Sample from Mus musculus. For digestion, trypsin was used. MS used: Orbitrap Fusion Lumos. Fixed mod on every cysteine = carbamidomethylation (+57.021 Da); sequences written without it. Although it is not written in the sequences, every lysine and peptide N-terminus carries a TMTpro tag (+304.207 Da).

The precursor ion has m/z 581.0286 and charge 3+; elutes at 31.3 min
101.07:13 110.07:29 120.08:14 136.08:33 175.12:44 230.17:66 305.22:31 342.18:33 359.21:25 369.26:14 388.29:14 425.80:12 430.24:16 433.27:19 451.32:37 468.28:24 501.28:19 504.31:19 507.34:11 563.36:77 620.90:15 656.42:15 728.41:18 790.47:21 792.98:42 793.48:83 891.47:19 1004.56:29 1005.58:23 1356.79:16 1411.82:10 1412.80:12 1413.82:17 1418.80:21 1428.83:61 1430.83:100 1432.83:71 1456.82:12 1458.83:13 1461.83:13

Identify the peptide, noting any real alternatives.
KLYNIAAPSR (near certain, 99%)

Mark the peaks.
175.12	y1 +R
359.21	y3 +PS
430.24	y4 +A
501.28	y5 +A
728.41	y7 +NI
891.47	y8 +Y
1004.56	y9 +L
369.26	b1 2+ +K
425.80	b2 2+ +L
507.34	b3 2+ +Y
620.90	b5 2+ +NI
656.42	b6 2+ +A
342.18	y3-NH3
136.08	imm. Y
305.22	cleaved tag